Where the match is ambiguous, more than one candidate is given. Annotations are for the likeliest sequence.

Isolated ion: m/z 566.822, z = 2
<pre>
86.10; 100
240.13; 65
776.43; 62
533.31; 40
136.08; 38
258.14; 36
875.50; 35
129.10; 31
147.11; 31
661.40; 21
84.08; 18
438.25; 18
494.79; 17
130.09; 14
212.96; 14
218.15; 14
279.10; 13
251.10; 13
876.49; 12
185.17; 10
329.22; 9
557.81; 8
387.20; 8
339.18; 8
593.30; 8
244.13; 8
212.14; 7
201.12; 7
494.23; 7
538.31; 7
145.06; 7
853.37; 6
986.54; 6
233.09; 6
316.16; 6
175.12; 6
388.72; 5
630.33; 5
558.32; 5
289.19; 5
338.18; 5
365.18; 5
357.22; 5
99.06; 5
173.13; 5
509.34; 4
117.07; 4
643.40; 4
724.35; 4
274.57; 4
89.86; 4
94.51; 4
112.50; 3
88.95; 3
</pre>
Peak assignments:
147.11  y1 +K
218.15  y2 +A
289.19  y3 +A
533.31  y5 +PF
661.40  y6 +K
776.43  y7 +D
388.72  y7++
875.50  y8 +V
438.25  y8++
494.79  y9++ +L
538.31  y10++ +S
145.06  b2 +GS
258.14  b3 +L
357.22  b4 +V
129.10  y1-H2O
130.09  y1-NH3
201.12  y2-NH3
240.13  b3-H2O
117.07  a2
329.22  a4
557.81  precursor-H2O++
244.13  DK internal
316.16  PFA internal
387.20  PFAA internal
84.08  Imm-K-NH3
86.10  Imm-L/I
Peptide call: GSLVDKPFAAK (confident, 99%)
Mods: none; Calculated monoisotopic mass: 1131.6288 Da; Explained intensity: 73%; Backbone bonds with an ion: 9 of 10; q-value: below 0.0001; Source protein: Four and a half LIM domains protein 2 (FHL2, Q2KI95); Residues: 73-83; Precursor neutral mass: 1131.629 Da

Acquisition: The sample derives from Bos taurus. The sample: strain: German Holstein; material: kidney cortex and medulla; medium: total mixed ration, 15% crude protein. The protease used was trypsin. The instrument used was Q Exactive HF.